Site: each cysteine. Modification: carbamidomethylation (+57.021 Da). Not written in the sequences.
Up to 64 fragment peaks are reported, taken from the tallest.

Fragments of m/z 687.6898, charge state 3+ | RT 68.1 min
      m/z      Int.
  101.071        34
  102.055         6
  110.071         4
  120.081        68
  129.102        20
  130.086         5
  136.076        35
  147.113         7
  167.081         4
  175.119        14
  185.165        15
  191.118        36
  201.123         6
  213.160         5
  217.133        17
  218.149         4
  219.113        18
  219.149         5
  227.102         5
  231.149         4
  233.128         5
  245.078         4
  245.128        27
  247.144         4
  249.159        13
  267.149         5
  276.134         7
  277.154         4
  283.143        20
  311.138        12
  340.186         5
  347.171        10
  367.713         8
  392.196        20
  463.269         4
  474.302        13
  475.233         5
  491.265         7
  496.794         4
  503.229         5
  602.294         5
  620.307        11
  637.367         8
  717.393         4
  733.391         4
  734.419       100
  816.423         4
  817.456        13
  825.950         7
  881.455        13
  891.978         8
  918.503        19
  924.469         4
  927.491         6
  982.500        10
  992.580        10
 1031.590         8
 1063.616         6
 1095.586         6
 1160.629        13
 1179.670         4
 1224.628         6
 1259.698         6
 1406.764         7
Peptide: AFQPFFVELTM(ox)PYSVIR
Match probability: 0.99
Formula: C99H145N21O25S | Neutral mass: 2060.048 Da
Ions assigned: 175.119 = y1 | 474.302 = y4 | 637.367 = y5 | 734.419 = y6 | 367.713 = y6^2+ | 881.455 = y7 | 982.500 = y8 | 1095.586 = y9 | 1224.628 = y10 | 219.113 = b2 | 347.171 = b3 | 717.393 = y6-NH3 | 817.456 = y7-CH4SO | 918.503 = y8-CH4SO | 1031.590 = y9-CH4SO | 1160.629 = y10-CH4SO | 1259.698 = y11-CH4SO | 1406.764 = y12-CH4SO | 191.118 = a2 | 185.165 = int(VI-CO) | 213.160 = int(VI) | 217.133 = int(PF-CO) | 219.149 = int(FV-CO) | 245.128 = int(PF) | 247.144 = int(FV) | 276.134 = int(FQ) | 392.196 = int(PFF) | 491.265 = int(PFFV) | 620.307 = int(PFFVE) | 733.391 = int(PFFVEL) | 101.071 = immonium Q | 102.055 = immonium E | 120.081 = immonium F | 136.076 = immonium Y

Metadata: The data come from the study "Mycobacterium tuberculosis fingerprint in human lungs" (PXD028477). The study's record names Homo sapiens and Mycobacterium tuberculosis H37Rv. Peptides were produced with trypsin as the protease. Acquired on Q Exactive HF-X.